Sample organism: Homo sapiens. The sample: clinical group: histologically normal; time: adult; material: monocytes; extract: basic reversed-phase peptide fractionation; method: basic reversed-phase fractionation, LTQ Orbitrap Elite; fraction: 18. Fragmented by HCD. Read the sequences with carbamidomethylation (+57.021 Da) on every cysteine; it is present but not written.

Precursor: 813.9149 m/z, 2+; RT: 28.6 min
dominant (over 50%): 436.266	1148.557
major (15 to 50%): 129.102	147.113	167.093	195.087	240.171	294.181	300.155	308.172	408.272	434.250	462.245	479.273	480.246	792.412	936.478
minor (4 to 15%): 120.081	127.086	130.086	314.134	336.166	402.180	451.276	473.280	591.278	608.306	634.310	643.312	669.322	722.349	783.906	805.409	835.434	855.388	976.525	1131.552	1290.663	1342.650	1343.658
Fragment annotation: {"147.113": "y1 +K", "294.181": "y2 +F", "480.246": "y4 +GE", "608.306": "y5 +Q", "722.349": "y6 +N", "835.434": "y7 +L", "936.478": "y8 +T", "1148.557": "y10 +PD", "643.312": "y11++ +H", "1342.650": "y12 +G", "479.273": "b4", "129.102": "y1-H2O", "130.086": "y1-NH3", "591.278": "y5-NH3", "634.310": "y11-H2O++", "462.245": "b4-NH3", "451.276": "a4", "805.409": "precursor-NH3++", "167.093": "internal-GH-CO", "195.087": "internal-GH", "308.172": "internal-LGH", "314.134": "internal-PDT", "669.322": "internal-PDTLNQ", "120.081": "imm. F", "1343.658": "y12 isotope"}
Leading candidate: (carb)-KLGHPDTLNQGEFK 0.99
Chemical formula: C71H111N21O23; Calculated mass: 1625.8162 Da; Precursor error: -0.6 ppm; Explained intensity: 63%; Source protein: Protein S100-A9 (S100A9, P06702); Residues the ladder does not order: K1-L2, P5-D6, G11-E12